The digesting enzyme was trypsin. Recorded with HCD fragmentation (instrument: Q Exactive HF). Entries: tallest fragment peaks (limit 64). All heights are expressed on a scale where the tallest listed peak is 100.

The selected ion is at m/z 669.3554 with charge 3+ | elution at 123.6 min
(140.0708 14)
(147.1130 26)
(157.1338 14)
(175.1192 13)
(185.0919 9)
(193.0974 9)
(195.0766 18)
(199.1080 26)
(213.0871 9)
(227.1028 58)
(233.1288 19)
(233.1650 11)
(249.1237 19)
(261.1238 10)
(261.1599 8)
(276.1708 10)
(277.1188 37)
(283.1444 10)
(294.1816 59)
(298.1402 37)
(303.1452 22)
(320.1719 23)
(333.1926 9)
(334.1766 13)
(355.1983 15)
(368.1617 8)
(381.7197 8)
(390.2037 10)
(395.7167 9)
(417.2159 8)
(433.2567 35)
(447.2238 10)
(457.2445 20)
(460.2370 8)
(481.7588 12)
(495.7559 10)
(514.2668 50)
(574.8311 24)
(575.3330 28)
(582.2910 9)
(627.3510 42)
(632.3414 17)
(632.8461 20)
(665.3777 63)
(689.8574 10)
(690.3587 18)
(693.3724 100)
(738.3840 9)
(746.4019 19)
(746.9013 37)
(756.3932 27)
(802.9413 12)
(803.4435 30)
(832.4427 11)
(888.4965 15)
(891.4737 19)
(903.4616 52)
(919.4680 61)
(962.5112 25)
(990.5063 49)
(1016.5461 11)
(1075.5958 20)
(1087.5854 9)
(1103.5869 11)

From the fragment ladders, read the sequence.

For the precursor at m/z 669.3554 in charge state 3+, the neutral mass is 2005.044 Da.

y-ion series, C-terminus onward, starting at 19.018 (water plus a proton):
y1 147.1130: +128.0952 = K
y2 294.1816: +147.0686 = F
y3 457.2445: +163.0629 = Y
y4 514.2668: +57.0223 = G
y5 627.3510: +113.0842 = L/I
y6 756.3932: +129.0422 = E
y7 903.4616: +147.0684 = F
y8 1016.5461: +113.0845 = L/I
y9 1087.5854: +71.0393 = A
MH+ minus the last y ion: 918.47 = a stretch that the mass alone does not identify

The b series goes from the N-terminus, and its starting value is a proton (1.007):
b2 320.1719: +319.1646 = a gap that may be R + Y (this step gives no order)
b3 433.2567: +113.0848 = L/I
b5 693.3724: +260.1157 = a gap that may be L/I + M(+15.99), or P + Y (this step gives no order)
b7 919.4680: +226.0956 = a gap that may be E + P (this step gives no order)
b8 990.5063: +71.0383 = A
b9 1103.5869: +113.0806 = L/I

Together the steps give <319.1646>L<260.1157><226.0956>ALFELGYFK, with each open stretch written as its mass. Each L may be isoleucine.

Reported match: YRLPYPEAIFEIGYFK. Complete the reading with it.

Gap 319.1646 -> YR (319.164)
Gap 260.1157 -> PY (260.116)
Gap 226.0956 -> PE (226.095)
The peptide's calculated mass is 2005.035 Da.

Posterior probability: 0.99
Ions assigned: 147.1130 y1 | 199.1080 internal PE-CO | 227.1028 internal PE | 233.1288 internal PY-CO | 233.1650 internal IF-CO | 249.1237 y4-NH3(2+) | 261.1238 internal PY | 261.1599 internal IF | 276.1708 y2-H2O | 277.1188 internal FE | 294.1816 y2 | 298.1402 internal PEA | 303.1452 b2-NH3 | 320.1719 b2 | 334.1766 internal IGY | 368.1617 internal GYF | 390.2037 internal IFE | 395.7167 b6(2+) | 433.2567 b3 | 447.2238 internal FEIG | 457.2445 y3 | 460.2370 b7(2+) | 495.7559 b8(2+) | 514.2668 y4 | 627.3510 y5 | 665.3777 a5 | 690.3587 b11(2+) | 693.3724 b5 | 738.3840 y6-H2O | 746.9013 b12(2+) | 756.3932 y6 | 891.4737 a7 | 903.4616 y7 | 919.4680 b7 | 962.5112 a8 | 990.5063 b8 | 1016.5461 y8 | 1075.5958 a9 | 1087.5854 y9 | 1103.5869 b9